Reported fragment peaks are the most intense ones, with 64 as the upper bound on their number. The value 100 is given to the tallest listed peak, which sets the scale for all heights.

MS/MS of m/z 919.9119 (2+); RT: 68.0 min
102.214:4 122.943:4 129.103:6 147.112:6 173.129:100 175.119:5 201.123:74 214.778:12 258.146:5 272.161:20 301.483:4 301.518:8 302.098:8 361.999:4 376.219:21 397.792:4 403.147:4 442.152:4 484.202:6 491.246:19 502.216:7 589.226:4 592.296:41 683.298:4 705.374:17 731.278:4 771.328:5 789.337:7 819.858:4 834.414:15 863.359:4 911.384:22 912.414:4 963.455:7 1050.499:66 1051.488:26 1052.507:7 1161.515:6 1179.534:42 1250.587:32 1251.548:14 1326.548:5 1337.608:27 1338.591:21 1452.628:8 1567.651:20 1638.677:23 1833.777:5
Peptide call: SIADDSAESEEITDTQK (high, 99%)
Molecular formula: C73H119N19O36
Share of listed intensity explained: 81%
Bond coverage: 14 of 16
Organism: Gallus gallus
Neutral mass: 1837.809 Da
Order not shown by the fragments: S1-I2, T15-Q16
Annotation: 129.103 = y1-18, 147.112 = y1, 173.129 = a2, 201.123 = b2, 258.146 = y2-17, 272.161 = b3, 302.098 = int(ADD), 376.219 = y3, 403.147 = int(DSAE), 484.202 = b5-18, 491.246 = y4, 502.216 = b5, 592.296 = y5, 705.374 = y6, 771.328 = b8-18, 789.337 = b8, 819.858 = y15^2+, 834.414 = y7, 911.384 = prec-17^2+, 963.455 = y8, 1050.499 = y9, 1161.515 = y10-18, 1179.534 = y10, 1250.587 = y11, 1337.608 = y12, 1452.628 = y13, 1567.651 = y14, 1638.677 = y15

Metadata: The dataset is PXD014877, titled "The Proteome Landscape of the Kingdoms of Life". Recorded for this sample: organism: Gallus gallus; fraction: high-pH fraction 7. The proteins underwent trypsin digestion. The fragmentation method was HCD, and the measurements were made on Q Exactive.